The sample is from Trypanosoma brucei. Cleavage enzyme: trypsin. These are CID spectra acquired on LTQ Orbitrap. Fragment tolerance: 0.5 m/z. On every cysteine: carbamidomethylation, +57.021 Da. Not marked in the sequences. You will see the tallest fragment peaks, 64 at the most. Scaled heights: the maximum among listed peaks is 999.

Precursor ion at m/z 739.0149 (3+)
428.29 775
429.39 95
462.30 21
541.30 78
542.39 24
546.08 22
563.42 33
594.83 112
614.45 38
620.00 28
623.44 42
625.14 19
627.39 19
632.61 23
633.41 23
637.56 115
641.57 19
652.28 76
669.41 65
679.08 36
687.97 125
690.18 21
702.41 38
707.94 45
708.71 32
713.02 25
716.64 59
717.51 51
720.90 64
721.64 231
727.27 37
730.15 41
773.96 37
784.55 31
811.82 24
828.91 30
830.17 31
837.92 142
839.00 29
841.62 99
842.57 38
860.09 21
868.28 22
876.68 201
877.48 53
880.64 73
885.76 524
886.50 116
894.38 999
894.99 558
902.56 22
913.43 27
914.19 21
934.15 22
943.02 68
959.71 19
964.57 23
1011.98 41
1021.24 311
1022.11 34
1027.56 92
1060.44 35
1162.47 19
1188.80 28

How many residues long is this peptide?
It contains 21 residues.

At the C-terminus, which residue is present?
Arginine, symbol R.

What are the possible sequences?
GMQHGDSVTFQGEGDQIPGVR, probability 99%

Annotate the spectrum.
428.29 -> y4, 429.39 -> y4 isotope, 541.30 -> y5, 542.39 -> y5 isotope, 594.83 -> b11(2+), 623.44 -> b12(2+), 669.41 -> y6, 687.97 -> b13(2+), 702.41 -> y13(2+), 773.96 -> b15(2+), 784.55 -> y7, 837.92 -> b16(2+), 841.62 -> y8, 842.57 -> y8 isotope, 894.38 -> b17(2+), 913.43 -> b9, 943.02 -> b18(2+), 1021.24 -> b20(2+), 1027.56 -> y10, 1060.44 -> b10

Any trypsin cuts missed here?
None present.

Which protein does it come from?
Chaperone protein DnaJ, putative (30J2.30, Q585V4), residues 218 to 238.

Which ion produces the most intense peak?
The ion at m/z 894.38 is b17(2+), corresponding to the first 17 residues (GMQHGDSVTFQGEGDQI), charge 2+.